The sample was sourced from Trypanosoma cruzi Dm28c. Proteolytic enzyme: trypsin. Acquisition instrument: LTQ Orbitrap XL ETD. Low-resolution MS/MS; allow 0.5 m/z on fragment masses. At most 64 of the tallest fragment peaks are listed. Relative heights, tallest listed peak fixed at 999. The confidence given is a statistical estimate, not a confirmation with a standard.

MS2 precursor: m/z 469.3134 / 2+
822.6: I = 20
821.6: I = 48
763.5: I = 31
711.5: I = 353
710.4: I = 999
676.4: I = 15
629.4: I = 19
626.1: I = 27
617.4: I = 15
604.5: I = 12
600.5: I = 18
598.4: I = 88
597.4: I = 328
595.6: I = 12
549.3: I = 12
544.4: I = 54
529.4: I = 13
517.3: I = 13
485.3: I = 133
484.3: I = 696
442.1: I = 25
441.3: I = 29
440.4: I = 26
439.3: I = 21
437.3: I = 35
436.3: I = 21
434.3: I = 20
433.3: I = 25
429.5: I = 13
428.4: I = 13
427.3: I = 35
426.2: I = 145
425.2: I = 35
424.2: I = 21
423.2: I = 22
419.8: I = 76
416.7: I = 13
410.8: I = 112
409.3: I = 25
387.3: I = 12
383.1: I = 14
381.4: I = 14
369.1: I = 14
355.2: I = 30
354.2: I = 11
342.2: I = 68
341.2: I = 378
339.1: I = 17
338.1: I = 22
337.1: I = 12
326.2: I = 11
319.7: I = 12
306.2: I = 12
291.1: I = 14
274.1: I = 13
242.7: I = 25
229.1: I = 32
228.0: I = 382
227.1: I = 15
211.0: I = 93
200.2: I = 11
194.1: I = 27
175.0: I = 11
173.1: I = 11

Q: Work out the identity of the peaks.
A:
ion	m/z
y4	484.3
y4(2+)	242.7
y5	597.4
y6	710.4
y7(2+)	419.8
b2	228.0
b3	341.2
b7	763.5
y7-NH3	821.6
b2-NH3	211.0
b4-H2O	436.3
b4-NH3	437.3
a4	426.2
y4 iso1	485.3
y5 iso1	598.4
y6 iso1	711.5
y7-NH3 iso1	822.6

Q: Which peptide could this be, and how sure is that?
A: VQLIPLVR (prob. 99%)

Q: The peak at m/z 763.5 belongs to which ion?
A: The ion observed at m/z 763.5 is b7. It represents the first 7 residues (VQLIPLV), charge 1+.

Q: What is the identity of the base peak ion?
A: The identity of the m/z 710.4 peak is y6: the last 6 residues (LIPLVR), charge 1+.

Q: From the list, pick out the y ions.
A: y4, y5, y6 and y7.

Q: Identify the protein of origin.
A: SAM domain-containing protein (TCDM_00291, V5C230), residues 191 to 198.